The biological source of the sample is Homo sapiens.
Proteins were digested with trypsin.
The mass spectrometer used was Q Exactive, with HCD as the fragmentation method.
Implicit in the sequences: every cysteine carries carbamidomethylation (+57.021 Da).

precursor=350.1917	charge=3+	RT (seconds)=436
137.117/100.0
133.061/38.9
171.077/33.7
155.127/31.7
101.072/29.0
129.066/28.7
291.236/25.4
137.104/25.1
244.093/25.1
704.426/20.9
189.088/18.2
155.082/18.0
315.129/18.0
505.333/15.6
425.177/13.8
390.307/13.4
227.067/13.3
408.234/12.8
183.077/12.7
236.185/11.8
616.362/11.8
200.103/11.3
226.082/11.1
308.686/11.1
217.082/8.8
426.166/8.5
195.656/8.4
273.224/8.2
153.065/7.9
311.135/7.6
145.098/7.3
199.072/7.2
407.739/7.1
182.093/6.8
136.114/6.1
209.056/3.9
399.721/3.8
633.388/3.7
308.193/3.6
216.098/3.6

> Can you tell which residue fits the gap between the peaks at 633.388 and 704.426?
Gap: 71.038 | Match: alanine (A) | Residue mass: 71.037

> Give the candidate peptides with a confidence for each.
1. TDQAQDVK(+8)K(+8) (near certain, 99%)

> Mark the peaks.
imm Q (101.072), y1-H2O (137.117), y1 (155.127), a2 (189.088), y3²⁺ (195.656), b2-H2O (199.072), b2 (217.082), y2-H2O (273.224), y2 (291.236), y5-H2O²⁺ (308.193), y5-NH3²⁺ (308.686), DQA internal (315.129), y3 (390.307), y7-H2O²⁺ (407.739), y7-NH3²⁺ (408.234), y4 (505.333), y5-NH3 (616.362), y5 (633.388), y6 (704.426)

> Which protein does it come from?
Signal recognition particle 9 kDa protein (SRP9, P49458), residues 53 to 61.